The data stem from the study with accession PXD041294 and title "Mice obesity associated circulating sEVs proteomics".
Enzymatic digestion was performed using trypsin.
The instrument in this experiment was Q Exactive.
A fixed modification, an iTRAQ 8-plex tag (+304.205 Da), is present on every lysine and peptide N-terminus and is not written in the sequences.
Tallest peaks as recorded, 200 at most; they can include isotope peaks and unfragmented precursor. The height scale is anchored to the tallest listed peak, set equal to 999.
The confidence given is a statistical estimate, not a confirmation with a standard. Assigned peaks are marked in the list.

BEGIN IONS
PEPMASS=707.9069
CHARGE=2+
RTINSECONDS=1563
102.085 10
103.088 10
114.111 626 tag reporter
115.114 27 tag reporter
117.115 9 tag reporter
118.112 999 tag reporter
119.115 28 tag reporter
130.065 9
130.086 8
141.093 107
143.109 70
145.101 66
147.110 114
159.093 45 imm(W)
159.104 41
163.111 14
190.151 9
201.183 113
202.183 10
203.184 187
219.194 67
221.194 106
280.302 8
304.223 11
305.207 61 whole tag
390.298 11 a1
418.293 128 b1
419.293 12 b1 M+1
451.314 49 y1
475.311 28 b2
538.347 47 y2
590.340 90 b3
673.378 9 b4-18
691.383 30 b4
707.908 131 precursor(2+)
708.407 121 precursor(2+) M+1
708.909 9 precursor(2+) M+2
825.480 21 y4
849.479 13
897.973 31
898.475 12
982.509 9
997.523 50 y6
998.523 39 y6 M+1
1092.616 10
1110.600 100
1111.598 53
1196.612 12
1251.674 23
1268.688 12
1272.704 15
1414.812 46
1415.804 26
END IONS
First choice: IGDTWSK
Reliability: 0.99
Next best: none found
Mods: only the fixed ones; Calculated monoisotopic mass: 1413.8077 Da; Error: -6.0 ppm; Bond coverage: 6 of 6; Residues the ladder does not order: none